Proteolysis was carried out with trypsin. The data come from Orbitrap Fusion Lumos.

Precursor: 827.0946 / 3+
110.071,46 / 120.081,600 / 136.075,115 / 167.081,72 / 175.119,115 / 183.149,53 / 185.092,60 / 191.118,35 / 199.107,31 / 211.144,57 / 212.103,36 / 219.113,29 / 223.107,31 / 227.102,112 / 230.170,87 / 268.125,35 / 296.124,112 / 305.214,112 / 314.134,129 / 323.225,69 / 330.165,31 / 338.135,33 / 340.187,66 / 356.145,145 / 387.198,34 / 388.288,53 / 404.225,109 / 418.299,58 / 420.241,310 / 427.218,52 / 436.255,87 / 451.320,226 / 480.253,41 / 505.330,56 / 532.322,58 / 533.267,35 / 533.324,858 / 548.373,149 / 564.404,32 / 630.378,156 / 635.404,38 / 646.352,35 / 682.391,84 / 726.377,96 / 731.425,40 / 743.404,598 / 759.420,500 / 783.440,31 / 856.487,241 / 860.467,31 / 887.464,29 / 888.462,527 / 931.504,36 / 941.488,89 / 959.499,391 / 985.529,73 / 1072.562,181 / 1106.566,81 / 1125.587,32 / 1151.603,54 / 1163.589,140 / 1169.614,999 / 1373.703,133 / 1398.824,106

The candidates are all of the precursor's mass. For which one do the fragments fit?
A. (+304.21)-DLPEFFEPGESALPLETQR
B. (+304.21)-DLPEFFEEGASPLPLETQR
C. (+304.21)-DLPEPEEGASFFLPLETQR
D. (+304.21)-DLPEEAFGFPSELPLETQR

Answer D: (+304.21)-DLPEEAFGFPSELPLETQR. Matched b and y ions: 10 for A, 10 for B, 11 for C and 18 for D.

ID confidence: confident, 99%
Ions assigned:
y1+ 175.119
y3+ 404.225
y4+ 533.267
y5+ 646.352
y6+ 743.404
y7+ 856.487
y8+ 985.529
y9+ 1072.562
y10+ 1169.614
y12+ 1373.703
b1+ 420.241
b2+ 533.324
b3+ 630.378
b4+ 759.420
b5+ 888.462
b6+ 959.499
b7+ 1106.566
b8+ 1163.589
y3-NH3+ 387.198
y6-NH3+ 726.377
y10-H2O+ 1151.603
b6-H2O+ 941.488
a2+ 505.330
a4+ 731.425
a5+ 860.467
a6+ 931.504
int(PS-H2O) 167.081
int(LP-CO) 183.149
int(PS) 185.092
int(AF-CO) 191.118
int(PE-CO) 199.107
int(LP) 211.144
int(AF) 219.113
int(PE) 227.102
int(PSE-H2O) 296.124
int(PSE) 314.134
int(SEL) 330.165
int(PEE-H2O) 338.135
int(LPE) 340.187
int(PEE) 356.145
int(PSEL) 427.218
imm F 120.081
whole tag 305.214